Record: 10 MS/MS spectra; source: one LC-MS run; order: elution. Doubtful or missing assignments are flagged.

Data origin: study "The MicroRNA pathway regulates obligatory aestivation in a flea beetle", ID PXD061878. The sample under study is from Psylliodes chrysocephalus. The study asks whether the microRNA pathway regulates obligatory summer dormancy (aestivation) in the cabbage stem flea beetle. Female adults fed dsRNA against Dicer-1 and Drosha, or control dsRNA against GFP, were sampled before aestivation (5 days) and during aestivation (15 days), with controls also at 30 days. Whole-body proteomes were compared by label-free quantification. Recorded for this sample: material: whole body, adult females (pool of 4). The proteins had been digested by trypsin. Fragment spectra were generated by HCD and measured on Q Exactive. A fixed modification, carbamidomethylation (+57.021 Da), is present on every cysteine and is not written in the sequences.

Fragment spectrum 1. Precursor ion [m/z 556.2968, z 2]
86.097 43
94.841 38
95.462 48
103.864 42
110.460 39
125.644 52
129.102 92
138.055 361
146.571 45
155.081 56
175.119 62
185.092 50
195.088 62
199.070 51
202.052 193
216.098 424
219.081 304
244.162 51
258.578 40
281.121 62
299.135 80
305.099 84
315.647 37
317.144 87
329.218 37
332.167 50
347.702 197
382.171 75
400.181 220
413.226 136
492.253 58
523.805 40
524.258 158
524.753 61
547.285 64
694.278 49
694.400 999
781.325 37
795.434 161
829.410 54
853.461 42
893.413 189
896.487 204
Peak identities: imm. L/I (86.097), y(1)+ (175.119), b(2)-NH3+ (199.070), b(2)+ (216.098), b(3)-H2O+ (299.135), b(3)+ (317.144), y(6)++ (347.702), b(4)-H2O+ (400.181), y(3)+ (413.226), precursor-H2O++ (547.285), y(6)+ (694.400), y(7)+ (795.434), y(8)+ (896.487)
Potential peptides:
1) TNTTPAITHR 0.85
2) something unlisted 0.15
Calculated mass: 1110.5782 Da; Intensity explained: 52%

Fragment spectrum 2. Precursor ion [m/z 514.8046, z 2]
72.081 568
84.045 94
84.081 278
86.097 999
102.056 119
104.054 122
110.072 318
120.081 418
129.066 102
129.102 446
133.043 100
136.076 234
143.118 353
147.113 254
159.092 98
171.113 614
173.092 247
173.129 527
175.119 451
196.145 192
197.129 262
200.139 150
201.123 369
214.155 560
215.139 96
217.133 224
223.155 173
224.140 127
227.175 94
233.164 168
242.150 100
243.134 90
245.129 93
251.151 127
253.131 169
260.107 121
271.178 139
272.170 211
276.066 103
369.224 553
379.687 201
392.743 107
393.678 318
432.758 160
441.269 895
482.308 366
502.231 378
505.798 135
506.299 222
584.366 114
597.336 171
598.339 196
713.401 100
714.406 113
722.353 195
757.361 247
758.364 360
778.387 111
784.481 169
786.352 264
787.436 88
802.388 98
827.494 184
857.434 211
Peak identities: nothing assigned
Potential peptides: none found

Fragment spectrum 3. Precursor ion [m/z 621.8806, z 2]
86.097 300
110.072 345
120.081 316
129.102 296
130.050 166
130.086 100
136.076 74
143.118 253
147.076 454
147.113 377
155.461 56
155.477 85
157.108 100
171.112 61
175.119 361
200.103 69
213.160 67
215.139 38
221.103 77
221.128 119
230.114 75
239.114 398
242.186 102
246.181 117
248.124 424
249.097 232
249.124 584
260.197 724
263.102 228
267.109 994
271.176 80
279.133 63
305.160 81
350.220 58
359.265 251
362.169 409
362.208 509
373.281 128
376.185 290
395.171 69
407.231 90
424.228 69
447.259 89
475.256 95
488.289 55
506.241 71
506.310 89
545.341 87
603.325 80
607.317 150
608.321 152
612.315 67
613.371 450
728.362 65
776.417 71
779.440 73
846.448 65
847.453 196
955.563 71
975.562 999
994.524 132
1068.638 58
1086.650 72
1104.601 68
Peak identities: imm. L/I (86.097), y(1)-H2O+ (157.108), y(1)+ (175.119), y(2)-NH3+ (271.176), y(5)+ (545.341), precursor-NH3++ (613.371), b(9)+ (955.563), b(10)+ (1068.638), y(10)+ (1086.650)
Potential peptides:
1) RVIVTESGIIR 0.65
2) something unlisted 0.35

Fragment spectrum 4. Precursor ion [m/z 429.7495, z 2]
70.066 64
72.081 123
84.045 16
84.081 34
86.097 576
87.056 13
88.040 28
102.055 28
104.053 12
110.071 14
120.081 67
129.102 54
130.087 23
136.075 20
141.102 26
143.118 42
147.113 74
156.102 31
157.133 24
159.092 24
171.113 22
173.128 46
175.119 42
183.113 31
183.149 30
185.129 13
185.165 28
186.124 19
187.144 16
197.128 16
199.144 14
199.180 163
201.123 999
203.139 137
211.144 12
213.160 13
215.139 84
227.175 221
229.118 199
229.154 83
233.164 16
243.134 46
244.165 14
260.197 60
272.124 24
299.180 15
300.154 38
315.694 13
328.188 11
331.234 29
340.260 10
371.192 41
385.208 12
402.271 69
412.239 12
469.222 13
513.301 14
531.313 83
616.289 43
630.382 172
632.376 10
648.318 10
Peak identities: imm. V (72.081), imm. E-H2O (84.045), imm. K-NH3 (84.081), imm. L/I (86.097), a(1)+ (88.040), imm. E (102.055), y(1)-H2O+ (129.102), y(1)-NH3+ (130.087), y(1)+ (147.113), internal AL-CO (157.133), internal AL (185.129), internal IV-CO (185.165), a(2)+ (201.123), internal IV (213.160), b(2)+ (229.118), y(2)+ (260.197), internal EAA (272.124), internal VEA (300.154), y(6)++ (315.694), b(3)+ (328.188), y(3)+ (331.234), internal VEAA (371.192), internal EAAL (385.208), y(4)+ (402.271), y(5)-H2O+ (513.301), y(5)+ (531.313), y(6)+ (630.382)
Potential peptides:
1) DIVEAALK 0.90
Calculated mass: 857.4858 Da; Intensity explained: 66%

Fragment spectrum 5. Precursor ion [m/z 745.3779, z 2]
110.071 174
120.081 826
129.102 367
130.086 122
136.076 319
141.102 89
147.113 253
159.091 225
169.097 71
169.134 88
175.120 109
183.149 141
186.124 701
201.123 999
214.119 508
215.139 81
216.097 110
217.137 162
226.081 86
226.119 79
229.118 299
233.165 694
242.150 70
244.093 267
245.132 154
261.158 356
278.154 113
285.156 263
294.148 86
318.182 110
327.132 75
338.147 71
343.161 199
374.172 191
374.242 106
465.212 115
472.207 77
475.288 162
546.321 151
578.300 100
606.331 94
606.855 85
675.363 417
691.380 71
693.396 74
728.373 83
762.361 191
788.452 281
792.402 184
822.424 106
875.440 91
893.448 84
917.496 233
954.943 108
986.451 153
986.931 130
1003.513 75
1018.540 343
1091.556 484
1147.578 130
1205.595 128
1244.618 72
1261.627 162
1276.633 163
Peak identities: y(1)-H2O+ (129.102), y(1)-NH3+ (130.086), y(1)+ (147.113), a(2)+ (201.123), b(2)+ (229.118), y(2)+ (261.158), b(3)+ (343.161), y(3)+ (374.242), b(4)+ (472.207), y(4)+ (475.288), y(5)+ (546.321), y(6)+ (675.363), y(7)+ (788.452), y(8)+ (917.496), y(9)+ (1018.540), y(10)+ (1147.578), y(11)-NH3+ (1244.618), y(11)+ (1261.627)
Potential peptides:
1) DINETELEATLNK 0.90
Calculated mass: 1488.7308 Da; Intensity explained: 36%

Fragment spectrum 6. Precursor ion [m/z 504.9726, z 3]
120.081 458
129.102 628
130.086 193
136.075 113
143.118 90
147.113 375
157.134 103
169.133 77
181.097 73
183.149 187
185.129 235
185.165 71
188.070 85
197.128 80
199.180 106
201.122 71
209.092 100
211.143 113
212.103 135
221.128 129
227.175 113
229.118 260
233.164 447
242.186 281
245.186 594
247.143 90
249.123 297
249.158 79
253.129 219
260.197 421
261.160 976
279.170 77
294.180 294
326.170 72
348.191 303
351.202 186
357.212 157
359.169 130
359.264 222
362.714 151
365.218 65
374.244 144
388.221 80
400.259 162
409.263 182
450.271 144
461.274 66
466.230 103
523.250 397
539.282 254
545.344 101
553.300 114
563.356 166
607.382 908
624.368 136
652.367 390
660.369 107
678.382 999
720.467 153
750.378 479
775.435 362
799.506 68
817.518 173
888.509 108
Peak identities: imm. F (120.081), y(1)-H2O+ (129.102), y(1)-NH3+ (130.086), y(1)+ (147.113), b(2)-H2O+ (209.092), y(2)-H2O+ (242.186), y(2)+ (260.197), internal LDP (326.170), internal TFV (348.191), internal KLD (357.212), y(3)+ (359.264), b(7)-H2O++ (388.221), y(7)-H2O++ (400.259), y(7)++ (409.263), b(4)-H2O+ (450.271), internal LTFV (461.274), b(5)-H2O+ (563.356), y(5)+ (607.382), b(6)-H2O+ (678.382), y(6)+ (720.467), b(7)-H2O+ (775.435), y(7)-H2O+ (799.506), y(7)+ (817.518)
Potential peptides:
1) EPLKLDPLTFVLK 0.98
Calculated mass: 1511.8963 Da; Intensity explained: 46%

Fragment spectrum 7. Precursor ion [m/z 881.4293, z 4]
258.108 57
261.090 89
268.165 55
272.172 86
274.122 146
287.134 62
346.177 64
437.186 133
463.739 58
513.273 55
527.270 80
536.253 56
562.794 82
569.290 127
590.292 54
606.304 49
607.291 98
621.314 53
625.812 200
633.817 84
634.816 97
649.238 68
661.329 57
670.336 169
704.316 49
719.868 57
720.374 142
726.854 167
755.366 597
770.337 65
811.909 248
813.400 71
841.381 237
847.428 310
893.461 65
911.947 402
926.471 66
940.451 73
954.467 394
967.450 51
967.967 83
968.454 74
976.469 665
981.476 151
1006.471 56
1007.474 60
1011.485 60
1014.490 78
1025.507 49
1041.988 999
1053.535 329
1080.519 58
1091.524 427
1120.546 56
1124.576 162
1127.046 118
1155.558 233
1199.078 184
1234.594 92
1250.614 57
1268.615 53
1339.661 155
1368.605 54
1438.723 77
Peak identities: nothing assigned
Potential peptides: unassigned

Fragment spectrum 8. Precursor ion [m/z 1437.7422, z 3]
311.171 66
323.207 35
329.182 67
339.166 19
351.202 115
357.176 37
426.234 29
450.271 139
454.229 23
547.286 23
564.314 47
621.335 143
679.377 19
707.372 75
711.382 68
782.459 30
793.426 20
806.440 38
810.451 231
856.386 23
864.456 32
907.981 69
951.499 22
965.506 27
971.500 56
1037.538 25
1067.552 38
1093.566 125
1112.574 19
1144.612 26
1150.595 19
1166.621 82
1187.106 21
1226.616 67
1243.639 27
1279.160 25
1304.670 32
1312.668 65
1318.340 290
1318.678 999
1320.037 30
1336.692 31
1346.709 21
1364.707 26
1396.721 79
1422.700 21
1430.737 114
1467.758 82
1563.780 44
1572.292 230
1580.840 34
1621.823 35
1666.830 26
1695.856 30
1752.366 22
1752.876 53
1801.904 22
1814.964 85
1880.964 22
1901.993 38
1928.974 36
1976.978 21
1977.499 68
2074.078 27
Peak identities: nothing assigned
Potential peptides: unidentified

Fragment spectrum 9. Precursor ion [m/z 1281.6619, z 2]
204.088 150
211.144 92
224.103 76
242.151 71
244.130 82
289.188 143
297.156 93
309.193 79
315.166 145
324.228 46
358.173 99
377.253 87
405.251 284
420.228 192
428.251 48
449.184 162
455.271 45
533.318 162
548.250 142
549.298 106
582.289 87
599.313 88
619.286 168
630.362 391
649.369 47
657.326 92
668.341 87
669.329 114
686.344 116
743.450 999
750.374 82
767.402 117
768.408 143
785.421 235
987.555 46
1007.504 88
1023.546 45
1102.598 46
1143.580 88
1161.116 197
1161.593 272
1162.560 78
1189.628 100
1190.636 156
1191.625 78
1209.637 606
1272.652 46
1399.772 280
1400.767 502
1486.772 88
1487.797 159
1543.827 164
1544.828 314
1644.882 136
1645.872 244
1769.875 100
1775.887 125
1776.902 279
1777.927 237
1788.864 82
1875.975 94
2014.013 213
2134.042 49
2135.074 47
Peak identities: b(3)-H2O+ (224.103), internal PPPI (405.251), y(4)+ (533.318), b(6)+ (549.298), y(5)+ (630.362), internal PPPIPF (649.369), y(11)-NH3++ (686.344), y(17)++ (1007.504), y(20)++ (1161.116), y(21)++ (1209.637), precursor-H2O++ (1272.652), y(15)+ (1769.875), y(17)+ (2014.013)
Potential peptides:
1) GSPPPIPFPNAVYFEGYVPSWLK 0.65
2) something unlisted 0.35

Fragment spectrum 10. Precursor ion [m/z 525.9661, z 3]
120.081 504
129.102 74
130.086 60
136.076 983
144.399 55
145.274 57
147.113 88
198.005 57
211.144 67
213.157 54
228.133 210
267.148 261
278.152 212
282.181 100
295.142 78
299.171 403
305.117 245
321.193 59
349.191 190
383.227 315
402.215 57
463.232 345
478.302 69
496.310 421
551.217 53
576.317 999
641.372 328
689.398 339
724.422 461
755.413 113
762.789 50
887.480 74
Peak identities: y(1)-H2O+ (129.102), y(1)-NH3+ (130.086), imm. Y (136.076), y(1)+ (147.113), internal PI (211.144), internal LN (228.133), y(2)+ (278.152), internal PIA (282.181), internal LNA (299.171), y(3)+ (349.191), b(4)+ (383.227), y(4)+ (463.232), b(5)-H2O+ (478.302), b(5)+ (496.310), y(5)+ (576.317), y(6)+ (689.398), b(7)+ (724.422), b(8)+ (887.480)
Potential peptides:
1) TPIALIDYILNAMK 0.99
Calculated mass: 1574.8742 Da; Intensity explained: 73%